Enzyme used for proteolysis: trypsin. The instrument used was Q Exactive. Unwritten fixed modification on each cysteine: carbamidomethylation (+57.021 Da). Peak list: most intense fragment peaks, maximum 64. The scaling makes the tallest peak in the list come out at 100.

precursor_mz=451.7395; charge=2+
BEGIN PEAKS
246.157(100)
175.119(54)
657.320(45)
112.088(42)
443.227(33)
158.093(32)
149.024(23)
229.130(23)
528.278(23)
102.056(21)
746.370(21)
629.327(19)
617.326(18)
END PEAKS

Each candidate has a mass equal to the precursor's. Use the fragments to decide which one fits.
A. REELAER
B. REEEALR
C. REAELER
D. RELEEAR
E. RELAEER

D - RELEEAR.

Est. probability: 99%
Annotation: 246.157 y2; 175.119 y1; 657.320 b5; 112.088 imm R-NH3; 443.227 prec-NH3 2+; 158.093 y1-NH3; 229.130 y2-NH3; 528.278 b4; 102.056 imm E; 746.370 y6; 629.327 a5; 617.326 y5